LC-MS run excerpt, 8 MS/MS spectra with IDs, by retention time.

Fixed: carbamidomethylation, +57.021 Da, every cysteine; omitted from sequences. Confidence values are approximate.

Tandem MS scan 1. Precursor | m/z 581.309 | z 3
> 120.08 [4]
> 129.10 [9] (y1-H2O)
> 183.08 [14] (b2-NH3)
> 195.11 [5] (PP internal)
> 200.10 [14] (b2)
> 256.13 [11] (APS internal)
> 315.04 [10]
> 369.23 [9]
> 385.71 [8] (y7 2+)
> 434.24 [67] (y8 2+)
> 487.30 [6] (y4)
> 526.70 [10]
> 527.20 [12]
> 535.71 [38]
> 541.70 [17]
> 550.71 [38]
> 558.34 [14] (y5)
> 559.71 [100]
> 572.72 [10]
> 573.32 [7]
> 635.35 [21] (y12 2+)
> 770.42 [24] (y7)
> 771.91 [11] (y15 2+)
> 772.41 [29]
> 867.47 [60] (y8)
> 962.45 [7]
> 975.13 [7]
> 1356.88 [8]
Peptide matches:
  AQSSVLSTTPPDAPSRK, probability 90%
Calculated mass: 1740.9006 Da
Backbone bonds with an ion: 6 of 16
Precursor neutral mass: 1740.905 Da

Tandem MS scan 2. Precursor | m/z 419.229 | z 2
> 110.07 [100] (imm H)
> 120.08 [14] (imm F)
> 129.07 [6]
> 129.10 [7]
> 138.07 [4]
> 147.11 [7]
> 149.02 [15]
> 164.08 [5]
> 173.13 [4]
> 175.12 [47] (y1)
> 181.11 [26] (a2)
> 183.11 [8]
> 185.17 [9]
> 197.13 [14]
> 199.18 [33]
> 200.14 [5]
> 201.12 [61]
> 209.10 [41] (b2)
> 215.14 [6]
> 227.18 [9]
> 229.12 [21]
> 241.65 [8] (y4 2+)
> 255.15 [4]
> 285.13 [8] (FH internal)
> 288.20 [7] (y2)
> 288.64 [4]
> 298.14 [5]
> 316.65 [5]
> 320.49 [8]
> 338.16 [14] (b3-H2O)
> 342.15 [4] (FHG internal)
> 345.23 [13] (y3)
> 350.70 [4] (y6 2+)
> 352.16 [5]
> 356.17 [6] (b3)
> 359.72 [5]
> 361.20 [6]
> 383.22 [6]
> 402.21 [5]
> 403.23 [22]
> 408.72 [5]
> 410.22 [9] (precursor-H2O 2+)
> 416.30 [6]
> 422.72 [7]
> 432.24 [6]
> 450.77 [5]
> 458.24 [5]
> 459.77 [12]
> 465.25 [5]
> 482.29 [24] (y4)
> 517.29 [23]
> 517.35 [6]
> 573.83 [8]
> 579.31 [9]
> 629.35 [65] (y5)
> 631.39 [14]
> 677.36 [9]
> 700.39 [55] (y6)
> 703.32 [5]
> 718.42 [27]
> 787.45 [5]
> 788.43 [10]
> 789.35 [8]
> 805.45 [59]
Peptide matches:
  HAFHGLR, probability 99%
Calculated mass: 836.4406 Da
Backbone bonds with an ion: 6 of 6
Precursor neutral mass: 836.443 Da

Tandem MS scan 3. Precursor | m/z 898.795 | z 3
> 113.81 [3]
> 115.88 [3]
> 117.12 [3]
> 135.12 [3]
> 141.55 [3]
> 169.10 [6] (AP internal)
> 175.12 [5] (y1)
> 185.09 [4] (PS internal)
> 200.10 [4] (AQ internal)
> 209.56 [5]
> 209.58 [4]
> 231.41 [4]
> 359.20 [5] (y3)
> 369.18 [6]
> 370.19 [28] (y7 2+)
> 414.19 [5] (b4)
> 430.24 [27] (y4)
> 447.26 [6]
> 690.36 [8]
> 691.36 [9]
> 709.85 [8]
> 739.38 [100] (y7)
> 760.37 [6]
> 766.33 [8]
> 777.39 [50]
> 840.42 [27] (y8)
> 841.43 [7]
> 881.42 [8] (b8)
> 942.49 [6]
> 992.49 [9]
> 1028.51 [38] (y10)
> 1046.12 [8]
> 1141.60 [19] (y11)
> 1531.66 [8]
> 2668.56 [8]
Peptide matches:
  QTPSPLQELSAQSSVLSTTPPDAPSR, probability 90%
Calculated mass: 2693.3508 Da
Backbone bonds with an ion: 9 of 25
Precursor neutral mass: 2693.363 Da

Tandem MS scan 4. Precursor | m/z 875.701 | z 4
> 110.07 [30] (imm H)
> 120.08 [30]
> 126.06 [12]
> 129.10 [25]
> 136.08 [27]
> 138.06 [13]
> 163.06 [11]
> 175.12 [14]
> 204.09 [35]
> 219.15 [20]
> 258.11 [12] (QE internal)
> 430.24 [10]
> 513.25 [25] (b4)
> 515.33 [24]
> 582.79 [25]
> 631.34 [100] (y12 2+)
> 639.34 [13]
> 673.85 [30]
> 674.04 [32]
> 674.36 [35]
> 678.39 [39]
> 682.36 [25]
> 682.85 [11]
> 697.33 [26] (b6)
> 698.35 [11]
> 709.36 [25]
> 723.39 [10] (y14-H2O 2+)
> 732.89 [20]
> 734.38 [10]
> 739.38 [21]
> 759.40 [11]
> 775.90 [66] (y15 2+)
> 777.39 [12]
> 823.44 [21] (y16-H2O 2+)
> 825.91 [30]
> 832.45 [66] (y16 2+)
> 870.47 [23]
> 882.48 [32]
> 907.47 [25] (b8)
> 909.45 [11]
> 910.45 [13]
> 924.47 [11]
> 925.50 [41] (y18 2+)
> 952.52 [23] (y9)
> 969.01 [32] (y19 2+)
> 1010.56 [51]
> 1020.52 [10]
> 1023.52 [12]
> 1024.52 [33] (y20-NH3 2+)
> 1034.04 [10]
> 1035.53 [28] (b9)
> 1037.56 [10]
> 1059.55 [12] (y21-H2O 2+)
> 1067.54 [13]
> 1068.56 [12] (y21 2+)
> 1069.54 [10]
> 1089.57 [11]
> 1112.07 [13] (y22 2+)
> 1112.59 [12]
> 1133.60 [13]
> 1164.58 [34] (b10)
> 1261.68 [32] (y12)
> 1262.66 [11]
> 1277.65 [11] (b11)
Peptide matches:
  WPQTPSPLQELSAQSSVLSTTPPDAPSRKASVH, probability 85%
  PWQTPSPLQELSAQSSVLSTTPPDAPSRKASVH, probability 5%
Calculated mass: 3498.7743 Da
Backbone bonds with an ion: 13 of 32
Precursor neutral mass: 3498.775 Da

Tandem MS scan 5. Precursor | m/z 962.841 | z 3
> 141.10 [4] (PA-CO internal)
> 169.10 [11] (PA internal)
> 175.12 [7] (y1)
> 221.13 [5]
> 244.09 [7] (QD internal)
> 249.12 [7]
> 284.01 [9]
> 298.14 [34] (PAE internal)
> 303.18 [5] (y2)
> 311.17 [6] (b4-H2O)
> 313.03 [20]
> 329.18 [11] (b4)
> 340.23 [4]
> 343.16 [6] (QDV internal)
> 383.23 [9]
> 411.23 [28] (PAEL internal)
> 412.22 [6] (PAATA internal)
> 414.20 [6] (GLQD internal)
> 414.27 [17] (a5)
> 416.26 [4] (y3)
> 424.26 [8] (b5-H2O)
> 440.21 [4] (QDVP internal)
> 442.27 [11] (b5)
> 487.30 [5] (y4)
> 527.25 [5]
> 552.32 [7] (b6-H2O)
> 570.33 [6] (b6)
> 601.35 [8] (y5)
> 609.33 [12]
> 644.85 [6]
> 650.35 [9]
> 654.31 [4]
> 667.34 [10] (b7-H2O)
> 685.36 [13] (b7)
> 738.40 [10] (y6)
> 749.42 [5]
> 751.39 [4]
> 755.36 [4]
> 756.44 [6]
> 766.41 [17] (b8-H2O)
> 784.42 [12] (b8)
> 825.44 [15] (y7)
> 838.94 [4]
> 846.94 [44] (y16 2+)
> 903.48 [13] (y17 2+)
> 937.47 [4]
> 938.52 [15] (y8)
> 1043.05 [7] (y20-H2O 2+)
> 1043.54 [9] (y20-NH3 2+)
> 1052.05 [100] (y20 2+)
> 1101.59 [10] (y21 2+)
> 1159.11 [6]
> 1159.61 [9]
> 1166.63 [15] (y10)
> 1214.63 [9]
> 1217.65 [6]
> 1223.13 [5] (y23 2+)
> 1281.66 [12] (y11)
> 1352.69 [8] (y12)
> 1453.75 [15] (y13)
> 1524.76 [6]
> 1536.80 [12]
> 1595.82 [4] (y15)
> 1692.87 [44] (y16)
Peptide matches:
  TGLGLQDVPAELPAATADLDLSHNALQR, probability 99%
Calculated mass: 2885.4883 Da
Backbone bonds with an ion: 20 of 27
Precursor neutral mass: 2885.501 Da

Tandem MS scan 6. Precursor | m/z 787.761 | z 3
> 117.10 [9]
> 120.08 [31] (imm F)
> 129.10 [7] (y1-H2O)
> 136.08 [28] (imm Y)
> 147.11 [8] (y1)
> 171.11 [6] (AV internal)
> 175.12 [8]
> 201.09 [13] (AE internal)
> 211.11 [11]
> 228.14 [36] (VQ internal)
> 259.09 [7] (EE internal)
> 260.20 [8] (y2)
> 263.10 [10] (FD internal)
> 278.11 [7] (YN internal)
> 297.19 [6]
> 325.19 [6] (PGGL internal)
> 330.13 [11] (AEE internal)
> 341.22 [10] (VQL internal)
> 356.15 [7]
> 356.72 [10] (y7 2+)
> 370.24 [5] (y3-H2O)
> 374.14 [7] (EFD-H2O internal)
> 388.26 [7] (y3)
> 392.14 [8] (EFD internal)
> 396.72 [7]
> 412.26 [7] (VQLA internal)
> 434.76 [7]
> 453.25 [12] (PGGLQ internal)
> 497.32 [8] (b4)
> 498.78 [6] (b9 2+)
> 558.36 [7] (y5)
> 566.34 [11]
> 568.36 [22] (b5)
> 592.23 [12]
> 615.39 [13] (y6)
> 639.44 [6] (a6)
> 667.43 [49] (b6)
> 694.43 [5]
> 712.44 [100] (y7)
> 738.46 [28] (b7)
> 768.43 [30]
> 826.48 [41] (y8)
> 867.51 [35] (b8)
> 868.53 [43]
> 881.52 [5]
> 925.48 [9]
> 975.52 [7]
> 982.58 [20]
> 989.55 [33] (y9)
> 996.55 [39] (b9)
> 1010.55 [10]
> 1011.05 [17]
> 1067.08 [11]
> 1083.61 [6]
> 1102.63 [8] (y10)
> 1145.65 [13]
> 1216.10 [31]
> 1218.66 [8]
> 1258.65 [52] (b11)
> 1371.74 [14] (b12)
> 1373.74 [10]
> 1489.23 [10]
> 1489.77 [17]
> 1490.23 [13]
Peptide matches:
  RVQLAVAEEFDLYNPGGLQLK via the M+1 peak, probability 90%
Calculated mass: 2359.2536 Da
Backbone bonds with an ion: 15 of 20
Precursor neutral mass: 2360.261 Da (M+1 peak)

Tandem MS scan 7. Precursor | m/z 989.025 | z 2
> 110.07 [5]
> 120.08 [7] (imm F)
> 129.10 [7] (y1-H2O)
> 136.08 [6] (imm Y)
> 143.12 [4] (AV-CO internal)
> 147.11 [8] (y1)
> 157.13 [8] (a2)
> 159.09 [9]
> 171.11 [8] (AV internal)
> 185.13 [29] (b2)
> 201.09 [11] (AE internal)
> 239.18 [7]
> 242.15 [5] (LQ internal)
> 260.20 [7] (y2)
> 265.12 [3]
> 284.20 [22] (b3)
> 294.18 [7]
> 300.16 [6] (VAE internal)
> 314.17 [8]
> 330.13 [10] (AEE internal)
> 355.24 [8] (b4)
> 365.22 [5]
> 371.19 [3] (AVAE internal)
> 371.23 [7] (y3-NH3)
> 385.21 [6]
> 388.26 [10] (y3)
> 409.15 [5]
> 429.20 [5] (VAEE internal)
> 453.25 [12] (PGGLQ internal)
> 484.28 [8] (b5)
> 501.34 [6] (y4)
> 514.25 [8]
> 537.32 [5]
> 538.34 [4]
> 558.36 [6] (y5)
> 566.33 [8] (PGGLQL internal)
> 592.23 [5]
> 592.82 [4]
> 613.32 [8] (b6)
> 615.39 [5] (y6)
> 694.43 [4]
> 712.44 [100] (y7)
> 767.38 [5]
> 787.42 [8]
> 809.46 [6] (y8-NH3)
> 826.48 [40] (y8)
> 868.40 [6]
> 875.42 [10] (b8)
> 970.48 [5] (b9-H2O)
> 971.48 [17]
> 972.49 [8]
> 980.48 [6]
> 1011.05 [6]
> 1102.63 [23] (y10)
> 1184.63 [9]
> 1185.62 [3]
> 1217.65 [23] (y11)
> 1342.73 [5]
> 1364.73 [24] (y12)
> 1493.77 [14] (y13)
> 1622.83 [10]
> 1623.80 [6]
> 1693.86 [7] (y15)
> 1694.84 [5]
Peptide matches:
  LAVAEEFDLYNPGGLQLK, probability 99%
Calculated mass: 1976.0255 Da
Backbone bonds with an ion: 15 of 17
Precursor neutral mass: 1976.035 Da

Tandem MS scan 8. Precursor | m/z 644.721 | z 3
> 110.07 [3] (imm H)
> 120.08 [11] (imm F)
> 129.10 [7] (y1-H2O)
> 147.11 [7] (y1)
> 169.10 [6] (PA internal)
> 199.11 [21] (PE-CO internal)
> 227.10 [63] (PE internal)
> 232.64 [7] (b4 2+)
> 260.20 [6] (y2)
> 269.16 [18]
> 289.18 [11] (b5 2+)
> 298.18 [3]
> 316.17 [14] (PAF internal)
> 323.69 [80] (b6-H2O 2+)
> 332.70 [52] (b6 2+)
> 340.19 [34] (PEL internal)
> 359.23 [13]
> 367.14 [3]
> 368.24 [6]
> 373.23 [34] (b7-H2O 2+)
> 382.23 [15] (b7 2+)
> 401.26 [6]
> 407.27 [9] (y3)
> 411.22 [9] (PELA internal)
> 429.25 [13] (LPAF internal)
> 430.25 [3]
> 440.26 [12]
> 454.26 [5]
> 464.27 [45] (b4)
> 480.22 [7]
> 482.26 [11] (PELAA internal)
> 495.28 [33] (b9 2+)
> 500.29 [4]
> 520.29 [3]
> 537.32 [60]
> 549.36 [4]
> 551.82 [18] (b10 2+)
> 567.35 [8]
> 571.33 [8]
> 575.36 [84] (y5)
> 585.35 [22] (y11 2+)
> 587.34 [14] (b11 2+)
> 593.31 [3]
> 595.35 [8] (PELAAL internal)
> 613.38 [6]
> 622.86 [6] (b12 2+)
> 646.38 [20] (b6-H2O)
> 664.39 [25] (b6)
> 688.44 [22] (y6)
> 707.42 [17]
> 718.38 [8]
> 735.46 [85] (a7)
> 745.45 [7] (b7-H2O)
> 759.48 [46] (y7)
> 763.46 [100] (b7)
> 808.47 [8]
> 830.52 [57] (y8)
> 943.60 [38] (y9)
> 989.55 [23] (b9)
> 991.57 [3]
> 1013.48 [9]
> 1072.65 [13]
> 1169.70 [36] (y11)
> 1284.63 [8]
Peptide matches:
  RLGHISVPELAALPAFLK, probability 99%
Calculated mass: 1931.1357 Da
Backbone bonds with an ion: 12 of 17
Precursor neutral mass: 1931.141 Da

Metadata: The sample derives from Homo sapiens. Fragmented by HCD.